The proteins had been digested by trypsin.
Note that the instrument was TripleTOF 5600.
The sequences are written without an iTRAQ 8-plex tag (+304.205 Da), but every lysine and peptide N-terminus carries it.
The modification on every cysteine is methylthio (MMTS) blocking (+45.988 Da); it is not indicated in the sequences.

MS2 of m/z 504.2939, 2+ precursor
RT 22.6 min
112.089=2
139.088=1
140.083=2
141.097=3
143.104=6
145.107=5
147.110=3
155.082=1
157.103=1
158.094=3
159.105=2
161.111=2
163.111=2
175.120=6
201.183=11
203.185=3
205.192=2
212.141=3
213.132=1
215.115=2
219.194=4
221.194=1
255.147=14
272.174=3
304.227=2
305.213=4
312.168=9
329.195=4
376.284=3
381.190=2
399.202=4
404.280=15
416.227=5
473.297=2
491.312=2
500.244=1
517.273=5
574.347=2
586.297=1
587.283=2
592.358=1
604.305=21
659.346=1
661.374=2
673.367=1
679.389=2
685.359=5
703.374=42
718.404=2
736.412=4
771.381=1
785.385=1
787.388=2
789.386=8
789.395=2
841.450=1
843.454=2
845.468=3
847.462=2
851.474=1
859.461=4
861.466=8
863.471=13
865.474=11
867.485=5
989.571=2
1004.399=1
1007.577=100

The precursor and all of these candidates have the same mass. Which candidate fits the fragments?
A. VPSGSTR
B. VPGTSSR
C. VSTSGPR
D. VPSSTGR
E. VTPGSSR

Choose C, VSTSGPR.

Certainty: 0.99
Labelled peaks: 158.094 [y1-17]; 175.120 [y1]; 255.147 [y2-17]; 272.174 [y2]; 305.213 [whole tag]; 312.168 [y3-17]; 329.195 [y3]; 376.284 [a1]; 399.202 [y4-17]; 404.280 [b1]; 416.227 [y4]; 473.297 [b2-18]; 491.312 [b2]; 500.244 [y5-17]; 517.273 [y5]; 574.347 [b3-18]; 586.297 [y6-18]; 587.283 [y6-17]; 592.358 [b3]; 604.305 [y6]; 661.374 [b4-18]; 679.389 [b4]; 718.404 [b5-18]; 736.412 [b5]; 1007.577 [parent]